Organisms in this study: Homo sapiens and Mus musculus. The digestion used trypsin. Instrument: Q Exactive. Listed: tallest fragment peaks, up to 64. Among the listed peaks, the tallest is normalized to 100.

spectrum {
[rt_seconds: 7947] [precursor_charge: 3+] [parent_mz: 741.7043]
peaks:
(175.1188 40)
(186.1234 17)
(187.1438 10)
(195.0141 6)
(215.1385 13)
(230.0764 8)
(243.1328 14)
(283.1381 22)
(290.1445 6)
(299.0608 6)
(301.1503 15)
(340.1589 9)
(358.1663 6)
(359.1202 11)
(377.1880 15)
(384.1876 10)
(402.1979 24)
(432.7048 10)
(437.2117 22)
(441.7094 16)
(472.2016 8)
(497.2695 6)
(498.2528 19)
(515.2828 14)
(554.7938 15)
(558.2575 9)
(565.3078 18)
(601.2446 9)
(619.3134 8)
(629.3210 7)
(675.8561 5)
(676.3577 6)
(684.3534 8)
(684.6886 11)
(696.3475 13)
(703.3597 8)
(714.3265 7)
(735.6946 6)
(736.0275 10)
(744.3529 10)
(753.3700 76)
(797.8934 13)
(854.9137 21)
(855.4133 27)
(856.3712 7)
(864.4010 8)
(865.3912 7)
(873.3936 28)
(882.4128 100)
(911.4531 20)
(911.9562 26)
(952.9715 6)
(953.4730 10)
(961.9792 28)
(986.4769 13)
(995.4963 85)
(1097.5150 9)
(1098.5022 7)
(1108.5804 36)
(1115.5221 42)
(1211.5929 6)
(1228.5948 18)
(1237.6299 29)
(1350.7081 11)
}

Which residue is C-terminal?
R, arginine.

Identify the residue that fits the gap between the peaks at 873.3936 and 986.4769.
That is a gap of 113.0833, so it matches leucine or isoleucine (L/I) (residue mass 113.0841).

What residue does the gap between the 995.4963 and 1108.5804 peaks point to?
The difference is 113.0841, which corresponds to leucine or isoleucine (L/I), residue mass 113.0841.

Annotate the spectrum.
175.1188 [y1], 290.1445 [y2], 437.2117 [y3], 565.3078 [y4], 696.3475 [y5], 753.3700 [y6], 377.1880 [y6(2+)], 882.4128 [y7], 441.7094 [y7(2+)], 995.4963 [y8], 498.2528 [y8(2+)], 1108.5804 [y9], 554.7938 [y9(2+)], 1237.6299 [y10], 619.3134 [y10(2+)], 1350.7081 [y11], 675.8561 [y11(2+)], 797.8934 [y13(2+)], 854.9137 [y14(2+)], 911.4531 [y15(2+)], 961.9792 [y16(2+)], 684.3534 [y17(3+)], 703.3597 [y18(3+)], 301.1503 [b3], 402.1979 [b4], 515.2828 [b5], 629.3210 [b6], 744.3529 [b7], 873.3936 [b8], 986.4769 [b9], 1115.5221 [b10], 1228.5948 [b11], 864.4010 [y7-H2O], 865.3912 [y7-NH3], 432.7048 [y7-H2O(2+)], 952.9715 [y16-H2O(2+)], 953.4730 [y16-NH3(2+)], 283.1381 [b3-H2O], 384.1876 [b4-H2O], 497.2695 [b5-H2O], 856.3712 [b8-NH3], 1097.5150 [b10-H2O], 1098.5022 [b10-NH3], 735.6946 [parent-H2O(3+)], 736.0275 [parent-NH3(3+)], 186.1234 [internal GK], 187.1438 [internal TL-CO], 215.1385 [internal TL], 230.0764 [internal ND], 243.1328 [internal EL], 359.1202 [internal NDE], 472.2016 [internal LNDE], 676.3577 [y11(2+) M+1], 684.6886 [y17(3+) M+1], 855.4133 [y14(2+) M+1], 911.9562 [y15(2+) M+1]

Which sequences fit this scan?
DGKTLNDELEIIEGMKFDR, 99%